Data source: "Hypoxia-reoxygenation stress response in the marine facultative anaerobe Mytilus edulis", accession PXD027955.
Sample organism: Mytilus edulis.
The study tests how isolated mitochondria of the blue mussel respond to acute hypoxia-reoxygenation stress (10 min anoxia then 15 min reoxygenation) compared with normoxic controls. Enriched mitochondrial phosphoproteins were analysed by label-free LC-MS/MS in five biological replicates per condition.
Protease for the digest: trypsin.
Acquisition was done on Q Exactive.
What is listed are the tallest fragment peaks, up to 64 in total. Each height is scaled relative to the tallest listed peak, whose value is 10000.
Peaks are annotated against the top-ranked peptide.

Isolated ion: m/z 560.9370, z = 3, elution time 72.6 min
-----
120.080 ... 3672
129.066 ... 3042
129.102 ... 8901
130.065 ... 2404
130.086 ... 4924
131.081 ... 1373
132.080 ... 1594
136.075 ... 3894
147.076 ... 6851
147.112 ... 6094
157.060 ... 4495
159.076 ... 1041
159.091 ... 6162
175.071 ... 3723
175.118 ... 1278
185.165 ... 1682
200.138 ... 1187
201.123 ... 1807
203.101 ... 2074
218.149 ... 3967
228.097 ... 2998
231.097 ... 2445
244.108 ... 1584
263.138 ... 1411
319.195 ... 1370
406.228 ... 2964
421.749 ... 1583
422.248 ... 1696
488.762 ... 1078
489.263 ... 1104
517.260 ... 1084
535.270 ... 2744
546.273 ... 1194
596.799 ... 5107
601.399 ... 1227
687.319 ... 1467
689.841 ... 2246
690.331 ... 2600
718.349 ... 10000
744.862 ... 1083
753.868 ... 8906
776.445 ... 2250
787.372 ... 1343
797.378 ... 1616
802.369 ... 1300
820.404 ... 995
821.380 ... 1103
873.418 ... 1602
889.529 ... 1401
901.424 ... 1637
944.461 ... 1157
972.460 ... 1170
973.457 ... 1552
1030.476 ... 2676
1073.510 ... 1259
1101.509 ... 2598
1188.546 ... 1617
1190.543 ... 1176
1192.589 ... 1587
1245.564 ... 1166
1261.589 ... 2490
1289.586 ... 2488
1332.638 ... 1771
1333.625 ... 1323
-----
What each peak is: int AG at 129.066, y1-18 at 129.102, y1-17 at 130.086, int SA-28 at 131.081, a2 at 147.076, y1 at 147.112, b2-18 at 157.060, int SA at 159.076, imm W at 159.091, b2 at 175.071, y2-18 at 200.138, y2-17 at 201.123, y2 at 218.149, b3-18 at 228.097, int GW at 244.108, y3 at 319.195, y4 at 406.228, y8^2 at 488.762, y8^2 M+1 at 489.263, y5-18 at 517.260, y5 at 535.270, y9^2 at 546.273, y10^2 at 596.799, y11^2 at 689.841, y12^2 at 718.349, y13-18^2 at 744.862, y13^2 at 753.868, y14^2 at 797.378, y10 at 1192.589
Peptide matches:
1. SSAGWTDRWVESTAK	high
PTMs: none; Elemental formula: C73H109N21O25; Monoisotopic mass: 1679.7903 Da; Intensity explained: 61%; Bonds covered: 12 of 14; Precursor neutral mass: 1679.789 Da; Residues the ladder does not order: R8-V10